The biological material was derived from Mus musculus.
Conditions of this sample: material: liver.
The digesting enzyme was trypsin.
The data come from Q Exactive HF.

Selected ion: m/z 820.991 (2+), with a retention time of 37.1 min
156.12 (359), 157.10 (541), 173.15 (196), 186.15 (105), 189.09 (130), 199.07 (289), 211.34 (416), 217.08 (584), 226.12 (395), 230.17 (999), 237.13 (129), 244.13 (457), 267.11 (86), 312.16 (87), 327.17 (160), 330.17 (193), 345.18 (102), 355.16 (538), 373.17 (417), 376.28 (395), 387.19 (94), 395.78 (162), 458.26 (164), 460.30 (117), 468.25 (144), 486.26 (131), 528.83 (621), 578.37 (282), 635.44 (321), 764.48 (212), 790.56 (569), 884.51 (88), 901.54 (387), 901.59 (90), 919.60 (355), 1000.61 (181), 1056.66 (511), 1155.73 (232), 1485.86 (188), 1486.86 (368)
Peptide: GVSEIVHEGK[TMT6plex]K[TMT6plex]
Reliability: 99%
Other contenders: none close
Modified residues: a TMT 6/10/11-plex tag on K10 and a TMT 6/10/11-plex tag on K11; Chemical formula: C67[13C]8H127N17[15N]2O21; Calculated monoisotopic mass: 1639.9663 Da; Intensity explained: 72%; Bond coverage: 8 of 10; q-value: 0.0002; From protein: Fatty acid-binding protein, liver (Fabp1, P12710); Protein's organism: Mus musculus
Fragment matches:
intact tag: 230.17
y5++: 528.83
internal-SE: 217.08
y3: 790.56
b2: 157.10
b4-H2O: 355.16
y5: 1056.66
b3: 244.13
b4: 373.17
y1: 376.28
b3-H2O: 226.12
y4: 919.60
internal-SE-H2O: 199.07
y6++: 578.37
y6: 1155.73
internal-SEI: 330.17
a5: 458.26
b5-H2O: 468.25
b5: 486.26
internal-SE-CO: 189.09
internal-VH: 237.13
a4: 345.18
y4-H2O: 901.59
internal-SEI-H2O: 312.16
internal-HE: 267.11